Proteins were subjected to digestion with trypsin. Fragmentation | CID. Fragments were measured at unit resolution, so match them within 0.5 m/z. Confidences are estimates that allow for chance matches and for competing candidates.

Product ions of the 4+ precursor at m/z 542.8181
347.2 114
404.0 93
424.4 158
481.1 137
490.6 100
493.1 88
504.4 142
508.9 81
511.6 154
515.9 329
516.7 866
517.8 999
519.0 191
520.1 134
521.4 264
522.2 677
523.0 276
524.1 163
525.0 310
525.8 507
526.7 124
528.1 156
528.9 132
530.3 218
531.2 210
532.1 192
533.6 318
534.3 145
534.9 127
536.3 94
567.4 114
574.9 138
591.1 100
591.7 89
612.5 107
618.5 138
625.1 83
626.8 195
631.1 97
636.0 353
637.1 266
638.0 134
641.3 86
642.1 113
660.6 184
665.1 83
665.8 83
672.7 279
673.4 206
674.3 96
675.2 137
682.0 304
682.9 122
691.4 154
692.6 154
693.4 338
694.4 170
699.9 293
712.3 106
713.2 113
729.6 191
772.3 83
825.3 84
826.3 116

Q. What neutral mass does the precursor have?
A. Evaluating 4 × (m/z − 1.00728) gives 2167.243 Da.

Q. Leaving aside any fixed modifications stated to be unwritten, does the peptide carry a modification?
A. The answer is yes: carbamidomethylation on C6.

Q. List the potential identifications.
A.
1. RQLLNC(+57.02)LHIITLYNRIK: 0.99

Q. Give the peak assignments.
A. y4 (530.3), y9^2+ (567.4), b9^2+ (574.9), y10^2+ (636.0), b11^2+ (682.0), y11^2+ (692.6), y5 (693.4), y5 isotope (694.4)

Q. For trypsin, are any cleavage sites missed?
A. Yes: after R1 and R15 (2 in all).

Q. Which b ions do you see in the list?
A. b9 and b11.